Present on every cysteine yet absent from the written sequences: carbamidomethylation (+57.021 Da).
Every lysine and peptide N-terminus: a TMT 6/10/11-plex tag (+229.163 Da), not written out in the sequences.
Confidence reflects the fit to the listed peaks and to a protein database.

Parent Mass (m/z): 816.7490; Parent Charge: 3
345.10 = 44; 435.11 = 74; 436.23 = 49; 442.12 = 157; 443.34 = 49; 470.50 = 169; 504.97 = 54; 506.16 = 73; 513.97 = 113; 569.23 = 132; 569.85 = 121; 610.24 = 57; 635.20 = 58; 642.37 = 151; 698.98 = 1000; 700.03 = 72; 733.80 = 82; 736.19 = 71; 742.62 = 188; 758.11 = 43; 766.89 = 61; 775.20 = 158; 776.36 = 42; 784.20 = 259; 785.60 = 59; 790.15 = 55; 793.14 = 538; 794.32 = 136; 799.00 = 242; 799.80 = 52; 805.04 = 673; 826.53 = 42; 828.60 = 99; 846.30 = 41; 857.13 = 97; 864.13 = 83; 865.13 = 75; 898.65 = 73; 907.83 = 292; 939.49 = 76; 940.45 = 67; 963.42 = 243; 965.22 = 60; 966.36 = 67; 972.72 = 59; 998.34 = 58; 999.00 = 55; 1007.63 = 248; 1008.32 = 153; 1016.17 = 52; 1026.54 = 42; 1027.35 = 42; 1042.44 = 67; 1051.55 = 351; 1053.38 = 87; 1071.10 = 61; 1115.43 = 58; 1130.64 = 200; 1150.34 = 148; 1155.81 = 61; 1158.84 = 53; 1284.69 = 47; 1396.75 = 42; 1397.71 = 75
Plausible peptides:
- VIPATDLSEQISTAGTEASGTGN (confidence 0.99)
Molecular formula: C99[13C]4H171N26[15N]O41
Theoretical neutral mass: 2447.2230 Da
Mass error: +0.9 ppm
Explained intensity: 49%
Backbone bonds with an ion: 14 of 22
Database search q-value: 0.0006
Taxon: Mus musculus
Neutral mass: 2447.225 Da
Order not shown by the fragments: V1-I2, P3-A4, T5-D6, E9-Q10, S19-N23
Labelled peaks: 435.11 [y5], 506.16 [y6], 635.20 [y7], 736.19 [y8], 793.14 [y9], 864.13 [y10], 965.22 [y11], 442.12 [b2], 610.24 [b4], 826.53 [b6], 939.49 [b7], 1026.54 [b8], 642.37 [b10++], 1396.75 [b11], 698.98 [b11++], 742.62 [b12++], 828.60 [b14++], 857.13 [b15++], 907.83 [b16++], 1007.63 [b18++], 775.20 [y9-H2O], 846.30 [y10-H2O], 1008.32 [b8-H2O], 733.80 [b12-H2O++ or b12-NH3++], 776.36 [y9-H2O iso1], 794.32 [y9 iso1]

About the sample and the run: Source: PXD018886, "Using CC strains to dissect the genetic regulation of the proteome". In terms of species, the sample is from Mus musculus. Sample conditions: material: liver; strain: Collaborative Cross inbred strains (mixed); mixed: 10 Collaborative Cross mice of both sexes plus pooled reference channel. Digestion protease: trypsin. Recorded with CID fragmentation (instrument: Orbitrap Fusion Lumos). Fragment m/z values are accurate only to about 0.5.